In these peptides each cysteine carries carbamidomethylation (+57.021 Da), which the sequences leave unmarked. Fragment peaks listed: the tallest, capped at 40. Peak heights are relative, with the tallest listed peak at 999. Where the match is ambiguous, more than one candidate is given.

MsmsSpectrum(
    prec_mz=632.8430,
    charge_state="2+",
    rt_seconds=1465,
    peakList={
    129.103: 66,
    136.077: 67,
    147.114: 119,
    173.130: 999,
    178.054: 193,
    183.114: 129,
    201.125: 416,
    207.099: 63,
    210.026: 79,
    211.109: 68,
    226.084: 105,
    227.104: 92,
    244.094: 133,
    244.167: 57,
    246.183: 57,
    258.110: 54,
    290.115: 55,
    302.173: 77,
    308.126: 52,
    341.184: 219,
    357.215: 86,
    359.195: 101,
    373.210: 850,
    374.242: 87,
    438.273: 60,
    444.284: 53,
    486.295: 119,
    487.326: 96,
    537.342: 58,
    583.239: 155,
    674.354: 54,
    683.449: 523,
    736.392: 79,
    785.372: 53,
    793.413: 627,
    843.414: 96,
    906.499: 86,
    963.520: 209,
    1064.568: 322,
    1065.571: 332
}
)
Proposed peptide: SITGIGSYLPEK (prob. 99%)
Mods: none | Theoretical neutral mass: 1263.6711 Da | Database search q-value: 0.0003 | Protein: Beta-ketoacyl-[acyl-carrier-protein] synthase III (fabH, Q1PYH3) | Neutral mass: 1263.671 Da | Cleavage: one end was not made by the enzyme
Peak labels:
m/z 147.114: y1
m/z 373.210: y3
m/z 486.295: y4
m/z 736.392: y6
m/z 793.413: y7
m/z 906.499: y8
m/z 963.520: y9
m/z 1064.568: y10
m/z 201.125: b2
m/z 302.173: b3
m/z 359.195: b4
m/z 129.103: y1-H2O
m/z 183.114: b2-H2O
m/z 341.184: b4-H2O
m/z 173.130: a2
m/z 227.104: internal PE
m/z 290.115: internal GSY-H2O
m/z 308.126: internal GSY
m/z 136.077: Y immonium
m/z 1065.571: y10 isotope

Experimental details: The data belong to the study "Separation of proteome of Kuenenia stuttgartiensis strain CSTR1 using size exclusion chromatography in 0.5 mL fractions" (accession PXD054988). The material is from Candidatus Kuenenia stuttgartensis. The digestion used trypsin. Precursors were fragmented using HCD; instrument: Orbitrap Fusion.